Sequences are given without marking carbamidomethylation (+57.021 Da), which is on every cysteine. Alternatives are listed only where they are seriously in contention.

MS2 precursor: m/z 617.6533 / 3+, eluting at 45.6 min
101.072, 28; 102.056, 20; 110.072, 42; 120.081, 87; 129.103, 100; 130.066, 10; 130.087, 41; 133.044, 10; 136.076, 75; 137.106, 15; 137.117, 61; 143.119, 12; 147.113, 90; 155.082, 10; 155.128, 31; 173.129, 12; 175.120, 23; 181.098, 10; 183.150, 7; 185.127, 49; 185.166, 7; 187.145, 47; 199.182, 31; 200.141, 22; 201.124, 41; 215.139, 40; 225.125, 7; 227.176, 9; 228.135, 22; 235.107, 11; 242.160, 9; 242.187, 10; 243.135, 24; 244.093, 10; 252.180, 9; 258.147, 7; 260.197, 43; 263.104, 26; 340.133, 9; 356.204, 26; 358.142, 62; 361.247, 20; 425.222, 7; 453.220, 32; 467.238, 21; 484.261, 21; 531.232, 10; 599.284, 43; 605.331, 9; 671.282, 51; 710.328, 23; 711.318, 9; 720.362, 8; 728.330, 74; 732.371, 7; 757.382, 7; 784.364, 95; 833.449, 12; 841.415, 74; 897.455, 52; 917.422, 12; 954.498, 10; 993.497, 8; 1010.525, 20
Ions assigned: {"155.128": "y1+", "242.160": "y2+", "356.204": "y3+", "484.261": "y4+", "599.284": "y5+", "728.330": "y6+", "841.415": "y7+", "954.498": "y8+", "671.282": "b5+", "784.364": "b6+", "897.455": "b7+", "1010.525": "b8+", "137.117": "y1-H2O+", "467.238": "y4-NH3+", "710.328": "y6-H2O+", "711.318": "y6-NH3+", "263.104": "b4-NH3++", "720.362": "b6-CH4SO+", "833.449": "b7-CH4SO+", "993.497": "b8-NH3+", "101.072": "Q immonium", "102.056": "E immonium"}
Possible sequences:
1. K(+8.01)M(+15.99)EEEILLLEDQNSK(+8.01) (confidence 99%)
Monoisotopic mass: 1849.9314 Da
Bonds covered: 10 of 14
Measured neutral mass: 1849.938 Da
Order not fixed by the main ion series: K1-E5

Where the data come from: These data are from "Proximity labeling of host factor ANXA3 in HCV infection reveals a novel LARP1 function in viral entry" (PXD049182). Digest: trypsin. Spectra were recorded on Q Exactive using HCD fragmentation.